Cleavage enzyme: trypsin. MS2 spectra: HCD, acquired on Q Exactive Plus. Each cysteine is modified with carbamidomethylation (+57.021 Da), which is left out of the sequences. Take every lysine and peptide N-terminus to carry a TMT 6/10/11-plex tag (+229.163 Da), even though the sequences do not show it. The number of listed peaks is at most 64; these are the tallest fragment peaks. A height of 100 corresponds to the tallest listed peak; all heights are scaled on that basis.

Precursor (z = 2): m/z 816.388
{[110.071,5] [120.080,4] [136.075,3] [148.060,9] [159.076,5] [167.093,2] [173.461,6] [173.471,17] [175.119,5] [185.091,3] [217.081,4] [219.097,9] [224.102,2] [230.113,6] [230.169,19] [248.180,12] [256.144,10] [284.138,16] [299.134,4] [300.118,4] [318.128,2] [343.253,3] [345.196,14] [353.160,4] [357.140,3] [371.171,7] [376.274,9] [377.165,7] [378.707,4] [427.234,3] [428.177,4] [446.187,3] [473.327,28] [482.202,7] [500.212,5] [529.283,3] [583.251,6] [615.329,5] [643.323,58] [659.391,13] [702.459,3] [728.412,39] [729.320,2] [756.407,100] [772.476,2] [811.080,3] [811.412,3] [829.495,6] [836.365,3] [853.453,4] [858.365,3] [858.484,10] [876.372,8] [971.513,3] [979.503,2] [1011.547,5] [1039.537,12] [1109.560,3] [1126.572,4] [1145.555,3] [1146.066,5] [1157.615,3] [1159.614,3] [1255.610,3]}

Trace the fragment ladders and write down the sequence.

The precursor at m/z 816.388, charge 2+, has a neutral mass of 1630.761 Da.

In the y series, reading runs from the C-terminus and begins at water plus a proton (19.018):
y1 148.060: +129.042 = E
y2 219.097: +71.037 = A
y4 377.165: +158.068 = perhaps A + S, or G + T (order unknown)
y? 876.372: +499.207 = an unread stretch
From the last y ion to the whole peptide (MH+): 755.40 = an unread stretch

b-ion series, N-terminus onward, starting at 1.007 (a proton):
b1 345.196: +344.189 = D with the terminal +229.16
b3 529.283: +184.087 = perhaps P + S (order unknown)
b4 643.323: +114.040 = N
b5 756.407: +113.084 = L/I
b6 853.453: +97.046 = P
b7 1039.537: +186.084 = W
b8 1126.572: +87.035 = S
b9 1255.610: +129.038 = E

Result: D[184.087 Da]NLPWSE[158.068 Da]AE, incomplete where a mass is shown. Mass does not tell L from I, so L stands for either.

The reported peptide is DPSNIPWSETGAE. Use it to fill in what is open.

184.087 = PS (calculated 184.085)
158.068 = TG (calculated 158.069)
Peptide mass: 1630.768 Da (calculated).

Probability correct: 0.99
Matched peaks: 148.060 y1 +E | 219.097 y2 +A | 377.165 y4 +TG | 876.372 y8 | 345.196 b1 +D | 529.283 b3 +PS | 643.323 b4 +N | 756.407 b5 +I | 853.453 b6 +P | 1039.537 b7 +W | 1126.572 b8 +S | 1255.610 b9 +E | 858.365 y8-H2O | 615.329 a4 | 728.412 a5 | 1011.547 a7 | 159.076 internal TG | 185.091 internal PS | 217.081 internal SE | 230.113 internal TGA | 256.144 internal PW-CO | 284.138 internal PW | 299.134 internal PSN | 300.118 internal SET-H2O | 318.128 internal SET | 353.160 internal PWS-H2O | 371.171 internal PWS | 500.212 internal PWSE | 230.169 cleaved tag